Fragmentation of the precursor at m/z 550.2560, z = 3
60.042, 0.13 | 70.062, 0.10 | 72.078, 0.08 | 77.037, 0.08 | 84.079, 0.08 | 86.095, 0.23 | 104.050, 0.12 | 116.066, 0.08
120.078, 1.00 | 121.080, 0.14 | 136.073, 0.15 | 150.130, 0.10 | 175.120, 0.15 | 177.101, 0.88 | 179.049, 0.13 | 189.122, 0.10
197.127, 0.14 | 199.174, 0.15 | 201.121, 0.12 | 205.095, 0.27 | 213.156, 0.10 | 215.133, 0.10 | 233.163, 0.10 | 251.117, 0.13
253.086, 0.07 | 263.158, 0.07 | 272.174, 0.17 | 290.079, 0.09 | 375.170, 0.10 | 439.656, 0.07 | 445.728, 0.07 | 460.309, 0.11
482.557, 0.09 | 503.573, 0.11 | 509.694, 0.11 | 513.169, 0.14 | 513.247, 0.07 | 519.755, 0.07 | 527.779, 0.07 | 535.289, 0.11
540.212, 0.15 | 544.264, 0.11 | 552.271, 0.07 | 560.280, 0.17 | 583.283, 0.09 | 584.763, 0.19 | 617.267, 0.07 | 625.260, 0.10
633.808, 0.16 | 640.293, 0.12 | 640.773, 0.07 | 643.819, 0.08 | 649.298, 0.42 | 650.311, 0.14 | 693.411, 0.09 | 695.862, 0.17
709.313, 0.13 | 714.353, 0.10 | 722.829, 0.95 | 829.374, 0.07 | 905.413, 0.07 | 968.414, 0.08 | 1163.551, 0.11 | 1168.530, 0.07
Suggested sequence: GFFEVTHDVSHLTC(+57.02) 65%; else other 35%
Peaks accounted for:
Imm-V 72.078
Imm-L/I 86.095
Imm-F 120.078
Imm-F M+1 121.080
a2 177.101
y1 179.049
VT internal 201.121
b2 205.095
y3-18 375.170
y10^2 584.763
y5 617.267
y11-18^2 640.293
y11^2 649.298
y12^2 722.829
y8 968.414
y10 1168.530

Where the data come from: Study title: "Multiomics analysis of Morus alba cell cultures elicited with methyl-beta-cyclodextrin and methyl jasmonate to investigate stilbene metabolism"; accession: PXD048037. Derived from Morus alba. Recorded for this sample: material: suspension culture cells; extract: total protein, phenol extraction, tryptic digest; time: 24 h. Peptides were produced with trypsin as the protease. Fragmentation: CID; instrument: 6550 iFunnel Q-TOF LC/MS.